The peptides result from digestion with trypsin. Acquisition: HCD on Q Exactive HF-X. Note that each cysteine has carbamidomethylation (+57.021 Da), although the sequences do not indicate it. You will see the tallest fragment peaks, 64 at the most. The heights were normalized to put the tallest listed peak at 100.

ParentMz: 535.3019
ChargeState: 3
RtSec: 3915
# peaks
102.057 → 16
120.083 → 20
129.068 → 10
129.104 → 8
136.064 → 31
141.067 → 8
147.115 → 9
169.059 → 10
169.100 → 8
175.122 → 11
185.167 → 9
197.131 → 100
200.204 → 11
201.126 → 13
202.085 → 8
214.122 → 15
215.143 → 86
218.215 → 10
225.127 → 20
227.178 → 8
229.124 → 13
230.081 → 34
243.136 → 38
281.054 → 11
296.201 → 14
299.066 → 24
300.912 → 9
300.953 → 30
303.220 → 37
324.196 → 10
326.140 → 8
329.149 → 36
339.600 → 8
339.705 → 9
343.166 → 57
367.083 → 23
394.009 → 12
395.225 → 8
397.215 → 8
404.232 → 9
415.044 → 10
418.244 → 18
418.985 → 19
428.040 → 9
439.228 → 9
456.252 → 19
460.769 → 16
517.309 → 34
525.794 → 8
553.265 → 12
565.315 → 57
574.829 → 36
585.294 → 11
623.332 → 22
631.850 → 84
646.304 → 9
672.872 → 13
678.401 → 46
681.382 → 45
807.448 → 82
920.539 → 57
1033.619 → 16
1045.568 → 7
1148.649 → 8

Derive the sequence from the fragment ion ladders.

In neutral form, the 3+ precursor at m/z 535.3019 has a mass of 1602.884 Da.

With water plus a proton (19.018) as the starting point, the y ladder from the C-terminus reads:
y1 147.115: +128.097 = K
y2 303.220: +156.105 = R
y3 418.244: +115.024 = D
y4 565.315: +147.071 = F
y5 678.401: +113.086 = L/I
y6 807.448: +129.047 = E
y7 920.539: +113.091 = L/I
y8 1033.619: +113.080 = L/I
y9 1148.649: +115.030 = D
Whole peptide (MH+) minus the last y ion: 455.24 = unidentified residues

Reading the b ions from the N-terminus, with a proton (1.007) as the start:
b2 243.136: +242.129 = a gap (could be E + L/I, or K + N, in either order)
b4 456.252: +213.116 = a gap (could be G + R, or N + V, in either order)

Putting the steps together: <gap 242.129><gap 213.116>DLLELFDRK. This is not a full sequence. I and L are not distinguished.

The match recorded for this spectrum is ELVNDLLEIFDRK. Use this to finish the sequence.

242.129: EL, 242.127 by calculation
213.116: VN, 213.111 by calculation
The peptide's calculated mass is 1602.862 Da.

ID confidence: confident, 99%
Labelled peaks: 147.115 y1 | 303.220 y2 | 418.244 y3 | 565.315 y4 | 678.401 y5 | 339.705 y5++ | 807.448 y6 | 404.232 y6++ | 920.539 y7 | 460.769 y7++ | 1033.619 y8 | 517.309 y8++ | 1148.649 y9 | 574.829 y9++ | 631.850 y10++ | 681.382 y11++ | 243.136 b2 | 456.252 b4 | 129.104 y1-H2O | 395.225 y6-H2O++ | 623.332 y10-NH3++ | 672.872 y11-NH3++ | 225.127 b2-H2O | 324.196 b3-H2O | 439.228 b4-NH3 | 553.265 b5-H2O | 102.057 a1 | 215.143 a2 | 201.126 DL-CO internal | 202.085 ND-CO internal | 214.122 VN internal | 227.178 LL internal | 229.124 DL internal | 230.081 ND internal | 329.149 VND internal | 343.166 NDL internal | 120.083 imm F